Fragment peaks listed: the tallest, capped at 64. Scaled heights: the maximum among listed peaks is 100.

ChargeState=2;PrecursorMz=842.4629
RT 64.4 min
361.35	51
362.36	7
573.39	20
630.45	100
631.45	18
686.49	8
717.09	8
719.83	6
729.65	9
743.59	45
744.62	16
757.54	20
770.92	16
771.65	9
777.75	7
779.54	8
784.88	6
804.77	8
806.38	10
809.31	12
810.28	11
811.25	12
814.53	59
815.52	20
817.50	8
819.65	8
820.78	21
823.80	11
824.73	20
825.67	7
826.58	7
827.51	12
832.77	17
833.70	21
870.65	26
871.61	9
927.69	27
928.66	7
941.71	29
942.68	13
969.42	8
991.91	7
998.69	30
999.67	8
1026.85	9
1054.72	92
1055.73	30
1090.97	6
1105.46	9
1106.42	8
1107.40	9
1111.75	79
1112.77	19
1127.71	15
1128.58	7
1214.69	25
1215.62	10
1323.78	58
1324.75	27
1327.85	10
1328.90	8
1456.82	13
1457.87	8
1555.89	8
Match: KVELSEALALGPDWR (probable, 90%)
Modified residues: none; Error: +7.2 ppm; Matched intensity: 77%; Bond coverage: 12 of 14
Peak identities:
- y(2), 361.35
- y(2) isotope, 362.36
- y(4), 573.39
- y(5), 630.45
- y(5) isotope, 631.45
- b(6), 686.49
- y(6), 743.59
- y(6) isotope, 744.62
- b(7), 757.54
- y(7), 814.53
- y(7) isotope, 815.52
- p-H2O(2+), 833.70
- b(8), 870.65
- b(8) isotope, 871.61
- y(8), 927.69
- y(8) isotope, 928.66
- b(9), 941.71
- b(9) isotope, 942.68
- y(9), 998.69
- y(9) isotope, 999.67
- b(10), 1054.72
- b(10) isotope, 1055.73
- b(11), 1111.75
- b(11) isotope, 1112.77
- y(10), 1127.71
- y(10) isotope, 1128.58
- y(11), 1214.69
- y(11) isotope, 1215.62
- b(13), 1323.78
- b(13) isotope, 1324.75
- y(12), 1327.85
- y(12) isotope, 1328.90
- y(13), 1456.82
- y(13) isotope, 1457.87
- y(14), 1555.89

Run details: The sample derives from Mus musculus. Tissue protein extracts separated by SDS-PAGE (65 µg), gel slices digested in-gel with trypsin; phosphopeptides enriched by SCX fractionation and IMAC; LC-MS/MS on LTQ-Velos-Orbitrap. Proteins were proteolysed with trypsin. Peptides were fragmented with CID. Fragments were measured at unit resolution, so match them within 0.5 m/z.